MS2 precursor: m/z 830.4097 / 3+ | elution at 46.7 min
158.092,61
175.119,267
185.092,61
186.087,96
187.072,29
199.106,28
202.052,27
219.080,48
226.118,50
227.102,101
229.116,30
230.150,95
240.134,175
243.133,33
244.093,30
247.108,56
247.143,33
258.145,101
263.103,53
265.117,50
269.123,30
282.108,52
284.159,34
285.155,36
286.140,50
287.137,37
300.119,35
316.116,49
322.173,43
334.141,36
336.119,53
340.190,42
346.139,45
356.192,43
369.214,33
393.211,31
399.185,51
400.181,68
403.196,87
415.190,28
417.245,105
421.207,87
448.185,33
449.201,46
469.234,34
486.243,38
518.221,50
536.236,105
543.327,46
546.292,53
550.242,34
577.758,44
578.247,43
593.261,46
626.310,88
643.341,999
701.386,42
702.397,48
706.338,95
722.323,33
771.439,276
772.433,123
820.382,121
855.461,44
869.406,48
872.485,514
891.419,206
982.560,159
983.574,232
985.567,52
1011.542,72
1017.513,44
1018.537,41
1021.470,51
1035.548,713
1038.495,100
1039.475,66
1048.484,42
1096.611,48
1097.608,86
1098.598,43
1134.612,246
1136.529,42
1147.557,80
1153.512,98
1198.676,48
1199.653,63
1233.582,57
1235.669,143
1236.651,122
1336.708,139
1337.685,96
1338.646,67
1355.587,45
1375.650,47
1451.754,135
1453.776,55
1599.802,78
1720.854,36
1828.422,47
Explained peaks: 158.09 = y1-NH3, 175.12 = y1, 186.09 = int. NA, 199.11 = int. PE-CO, 227.10 = int. PE, 230.15 = a2, 240.13 = b2-H2O, 243.13 = int. EI, 247.11 = int. YT-H2O, 258.15 = b2, 263.10 = int. FD, 265.12 = int. YT, 285.16 = int. GLN, 286.14 = int. DGL, 287.14 = y2-NH3, 322.17 = y5 2+, 334.14 = int. AFD, 336.12 = int. YDG, 356.19 = int. GLNA, 393.21 = a3, 400.18 = int. DGLN, 403.20 = b3-H2O, 417.25 = y3, 421.21 = b3, 448.19 = int. NAFD, 449.20 = int. YDGL, 518.22 = b4-H2O, 536.24 = b4, 546.29 = y4, 593.26 = b5, 626.31 = y5-NH3, 643.34 = y5, 706.34 = b6, 771.44 = y6, 820.38 = b7, 855.46 = y7-NH3, 872.49 = y7, 891.42 = b8, 1021.47 = b9-NH3, 1035.55 = y8, 1038.50 = b9, 1134.61 = y9, 1153.51 = b10, 1235.67 = y10, 1336.71 = y11, 1451.75 = y12
Top candidate: KEYDGLNAFDTTVYTKPEIER, 0.99
Modifications: none
Molecular formula: C111H169N27O38
Matched intensity: 67%
Bond coverage: 18 of 20
Protein: 3-isopropylmalate dehydrogenase (MMYC01_207735, A0A175VWJ3)
Residues: 148-168
Taxon: Madurella mycetomatis
Stretches of unproven order: K1-E2, I19-E20

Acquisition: The biological source of the sample is Madurella mycetomatis. The digesting enzyme was trypsin. Setup: Q Exactive, HCD.